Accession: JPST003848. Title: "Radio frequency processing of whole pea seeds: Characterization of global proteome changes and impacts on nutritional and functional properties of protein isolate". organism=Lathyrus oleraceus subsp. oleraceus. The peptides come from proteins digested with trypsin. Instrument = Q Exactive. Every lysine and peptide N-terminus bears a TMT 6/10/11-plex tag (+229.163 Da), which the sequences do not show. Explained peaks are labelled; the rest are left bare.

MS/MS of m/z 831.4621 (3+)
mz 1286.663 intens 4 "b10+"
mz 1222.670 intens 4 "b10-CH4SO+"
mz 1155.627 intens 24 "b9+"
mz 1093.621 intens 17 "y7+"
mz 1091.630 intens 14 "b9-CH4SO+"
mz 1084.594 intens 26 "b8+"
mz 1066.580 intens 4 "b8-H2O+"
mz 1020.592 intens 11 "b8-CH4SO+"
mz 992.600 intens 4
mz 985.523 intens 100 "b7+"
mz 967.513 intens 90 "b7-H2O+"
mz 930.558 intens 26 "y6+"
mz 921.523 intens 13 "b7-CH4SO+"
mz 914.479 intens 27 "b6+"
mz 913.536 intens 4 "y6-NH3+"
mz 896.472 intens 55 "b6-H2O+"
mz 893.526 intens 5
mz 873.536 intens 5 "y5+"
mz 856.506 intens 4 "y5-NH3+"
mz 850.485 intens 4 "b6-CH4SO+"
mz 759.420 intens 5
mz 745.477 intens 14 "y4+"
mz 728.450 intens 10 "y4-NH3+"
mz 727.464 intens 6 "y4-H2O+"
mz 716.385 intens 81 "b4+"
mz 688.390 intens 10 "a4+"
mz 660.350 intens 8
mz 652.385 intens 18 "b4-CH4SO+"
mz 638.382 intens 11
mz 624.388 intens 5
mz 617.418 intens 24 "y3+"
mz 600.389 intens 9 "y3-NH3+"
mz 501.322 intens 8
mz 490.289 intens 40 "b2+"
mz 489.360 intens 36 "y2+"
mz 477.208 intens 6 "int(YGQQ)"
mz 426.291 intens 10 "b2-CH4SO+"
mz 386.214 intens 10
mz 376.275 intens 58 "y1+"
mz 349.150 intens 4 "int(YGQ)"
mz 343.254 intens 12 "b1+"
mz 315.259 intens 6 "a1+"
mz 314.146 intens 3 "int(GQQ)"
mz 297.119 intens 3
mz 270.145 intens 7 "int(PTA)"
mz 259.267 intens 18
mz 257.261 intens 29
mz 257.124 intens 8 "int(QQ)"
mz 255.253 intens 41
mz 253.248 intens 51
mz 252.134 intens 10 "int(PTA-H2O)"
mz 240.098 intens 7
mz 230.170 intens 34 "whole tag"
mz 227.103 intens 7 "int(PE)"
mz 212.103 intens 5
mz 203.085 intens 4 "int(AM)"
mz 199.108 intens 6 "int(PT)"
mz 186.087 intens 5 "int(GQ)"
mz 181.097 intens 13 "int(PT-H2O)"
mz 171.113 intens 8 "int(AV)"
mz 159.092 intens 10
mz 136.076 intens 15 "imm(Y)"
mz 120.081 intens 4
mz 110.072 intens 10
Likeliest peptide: LM[Oxidation]PEPTAVAMLYGQQQLK - near certain, 99%
Elemental formula: C106[13C]8H188N24[15N]2O31S2; Calculated mass: 2491.3584 Da; Precursor mass error: +2.4 ppm; Explained intensity: 79%; Bonds covered: 15 of 17; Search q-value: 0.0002; From protein: Heat shock 70 kDa protein 8 (KIW84_065475, A0A9D5A9T4); Location: 9-26; Observed mass: 2491.364 Da; Residues the ladder does not order: P3-E4, P5-T6